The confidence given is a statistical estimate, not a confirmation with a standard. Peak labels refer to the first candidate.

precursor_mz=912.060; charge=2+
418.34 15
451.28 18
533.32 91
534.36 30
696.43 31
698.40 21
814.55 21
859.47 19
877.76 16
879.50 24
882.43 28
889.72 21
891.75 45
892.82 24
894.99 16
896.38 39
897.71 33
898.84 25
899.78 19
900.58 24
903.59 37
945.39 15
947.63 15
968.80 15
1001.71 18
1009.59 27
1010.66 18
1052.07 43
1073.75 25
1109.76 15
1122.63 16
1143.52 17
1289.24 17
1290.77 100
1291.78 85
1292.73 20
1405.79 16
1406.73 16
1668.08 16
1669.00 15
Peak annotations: y1 +K(+304.21) 451.28; y4 +TSG 696.43; y6 +TV 896.38; y7 +L 1009.59; y8 +L 1122.63; y10 +PA 1290.77; y11 +D 1405.79; b1 +(+304.21)-I 418.34; b2 +D 533.32; b5 +PAL 814.55; y6-NH3 879.50; b8-H2O 1109.76; b2 isotope 534.36; y7 isotope 1010.66; y10 isotope 1291.78; y11 isotope 1406.73
Match: (+304.21)-IDPALLTVTSGK(+304.21)
Match probability: 0.99
Modified residues: a TMTpro tag on the N-terminus and a TMTpro tag on K12
Elemental formula: C70[13C]14H145N15[15N]4O24
Monoisotopic mass: 1822.1061 Da
Bond coverage: 7 of 11
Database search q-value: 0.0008
From protein: Natural cytotoxicity triggering receptor 3 ligand 1 (NCR3LG1, Q68D85)
Protein positions: 385-396
Measured neutral mass: 1822.105 Da
Stretches of unproven order: P3-A4, T7-V8, T9-G11

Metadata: This one is from Homo sapiens. Experimental condition: strain: HEK293A; material: cells; extract: streptavidin pulldown of biotinylated proteins; multiplexed conditions: Galphaq(Q209L)-TurboID, Galphaq(wild type)-TurboID, TurboID-CaaX control. The protease here was trypsin. The instrument in this experiment was Orbitrap Fusion; ions were fragmented by CID. MS2 resolution: low (0.5 m/z tolerance).